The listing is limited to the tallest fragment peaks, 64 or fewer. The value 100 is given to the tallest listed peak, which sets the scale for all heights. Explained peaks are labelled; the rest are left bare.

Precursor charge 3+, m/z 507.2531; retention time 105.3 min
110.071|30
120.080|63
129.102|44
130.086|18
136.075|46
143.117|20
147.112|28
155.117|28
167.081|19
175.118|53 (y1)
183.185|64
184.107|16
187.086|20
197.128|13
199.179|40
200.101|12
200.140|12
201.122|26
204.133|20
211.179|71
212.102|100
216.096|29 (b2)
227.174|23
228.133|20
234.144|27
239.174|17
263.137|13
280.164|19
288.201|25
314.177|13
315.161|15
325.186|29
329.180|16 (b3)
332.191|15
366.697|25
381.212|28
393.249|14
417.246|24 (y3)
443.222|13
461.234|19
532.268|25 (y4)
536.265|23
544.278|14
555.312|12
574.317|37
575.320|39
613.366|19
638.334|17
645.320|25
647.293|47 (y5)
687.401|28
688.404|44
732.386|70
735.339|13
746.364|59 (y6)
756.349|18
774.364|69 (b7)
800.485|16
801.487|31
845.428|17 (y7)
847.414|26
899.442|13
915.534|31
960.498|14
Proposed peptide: SQLSC(+57.02)VVVDDIER
Probability: 0.90
Other candidates: none close
Share of listed intensity explained: 19%; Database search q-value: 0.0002; Protein match: Vesicle-fusing ATPase (Nsf, P46460); Protein positions: 595-607; Protein's organism: Mus musculus; Precursor neutral mass: 1518.737 Da; Residues whose order the peaks leave open: S1-Q2, S4-V6, I11-E12
Probable co-eluting peptide: LLEAQIATGGIIDPVHSHR (4+), giving b2 227.17, y4 536.27, b5 555.31, y6 732.39, y7 847.41, y8 960.50

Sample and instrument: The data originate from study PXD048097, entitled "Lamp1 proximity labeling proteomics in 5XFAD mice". Species: Mus musculus. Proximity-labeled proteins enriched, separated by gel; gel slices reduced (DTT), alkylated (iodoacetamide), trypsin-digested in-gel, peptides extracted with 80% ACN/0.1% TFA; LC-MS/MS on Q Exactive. Sample conditions: treatment: proximity labeling with Lamp1 bait. Cleavage enzyme: trypsin. Fragmentation by HCD; spectra measured on Q Exactive.